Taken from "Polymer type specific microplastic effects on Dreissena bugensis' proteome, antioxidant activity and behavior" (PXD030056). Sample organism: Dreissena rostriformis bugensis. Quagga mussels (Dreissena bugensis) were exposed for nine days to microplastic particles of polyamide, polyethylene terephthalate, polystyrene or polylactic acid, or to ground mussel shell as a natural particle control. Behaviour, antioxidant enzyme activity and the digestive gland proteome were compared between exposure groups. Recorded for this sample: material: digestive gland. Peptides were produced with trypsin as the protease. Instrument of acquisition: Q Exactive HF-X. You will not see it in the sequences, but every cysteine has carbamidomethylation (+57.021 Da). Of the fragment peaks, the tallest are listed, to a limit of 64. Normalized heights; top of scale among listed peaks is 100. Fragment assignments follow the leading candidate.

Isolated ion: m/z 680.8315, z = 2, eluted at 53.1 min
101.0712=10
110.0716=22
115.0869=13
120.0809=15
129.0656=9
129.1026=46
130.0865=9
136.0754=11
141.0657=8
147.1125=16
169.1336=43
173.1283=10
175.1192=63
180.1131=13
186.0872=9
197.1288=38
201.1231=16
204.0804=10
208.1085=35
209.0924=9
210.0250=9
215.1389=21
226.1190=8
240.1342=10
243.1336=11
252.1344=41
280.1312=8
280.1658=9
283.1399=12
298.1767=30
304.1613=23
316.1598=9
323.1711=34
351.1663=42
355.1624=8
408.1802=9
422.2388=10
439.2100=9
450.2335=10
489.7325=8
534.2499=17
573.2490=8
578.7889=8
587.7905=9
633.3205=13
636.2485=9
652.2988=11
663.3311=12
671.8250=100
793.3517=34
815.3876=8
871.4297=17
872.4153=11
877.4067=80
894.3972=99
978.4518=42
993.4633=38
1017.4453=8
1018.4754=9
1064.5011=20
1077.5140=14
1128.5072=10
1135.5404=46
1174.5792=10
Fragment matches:
175.1192,y1 +R
304.1613,y2 +E
534.2499,y4 +TE
633.3205,y5 +V
793.3517,y6 +C
894.3972,y7 +T
993.4633,y8 +V
1064.5011,y9 +A
1135.5404,y10 +A
226.1190,b2 +QP
208.1085,b2-H2O
209.0924,b2-NH3
280.1312,b3-NH3
351.1663,b4-NH3
450.2335,b5-NH3
101.0712,a1
671.8250,p-H2O^2
173.1283,internal VT-CO
201.1231,internal VT
240.1342,internal PAA
Sequence: QPAAVTCVTEER
Reliability: very strong
Theoretical neutral mass: 1359.6453 Da
Mass error: +2.3 ppm
Share of listed intensity explained: 45%
Cleavages seen: 9 of 11
Observed mass: 1359.648 Da